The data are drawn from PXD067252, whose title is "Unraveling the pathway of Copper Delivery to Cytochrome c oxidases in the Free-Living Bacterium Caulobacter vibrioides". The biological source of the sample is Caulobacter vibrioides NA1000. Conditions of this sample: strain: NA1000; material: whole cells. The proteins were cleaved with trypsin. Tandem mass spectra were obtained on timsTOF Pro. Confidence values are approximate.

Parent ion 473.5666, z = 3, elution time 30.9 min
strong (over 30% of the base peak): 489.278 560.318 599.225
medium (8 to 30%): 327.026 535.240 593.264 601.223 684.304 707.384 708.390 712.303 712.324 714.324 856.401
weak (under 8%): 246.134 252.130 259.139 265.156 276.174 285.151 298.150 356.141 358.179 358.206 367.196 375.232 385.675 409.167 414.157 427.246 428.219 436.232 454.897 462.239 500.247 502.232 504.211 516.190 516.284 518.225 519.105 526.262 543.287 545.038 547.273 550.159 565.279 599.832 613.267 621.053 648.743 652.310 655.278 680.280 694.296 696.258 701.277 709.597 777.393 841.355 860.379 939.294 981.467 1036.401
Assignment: M(ox)HAGADLFANVTR
Conf.: 99%
Mods: oxidation on M1
Chemical formula: C60H95N19O19S
Precursor error: +0.5 ppm
Matched intensity: 44%
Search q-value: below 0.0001
Source protein: Poly(3-hydroxyalkanoate) depolymerase (CCNA_00250, A0A0H3C4T8)
Position in protein: 43-55
Residues the ladder does not order: M1-A3, G4-D6, V11-R13
Fragment annotation:
y2-NH3: 259.14
b3: 356.14
y3-NH3: 358.21
y3: 375.23
y4: 489.28
y5-NH3: 543.29
y5: 560.32
b6: 599.23
b7-H2O: 694.30
y6: 707.38
b7: 712.30
b8-H2O: 841.36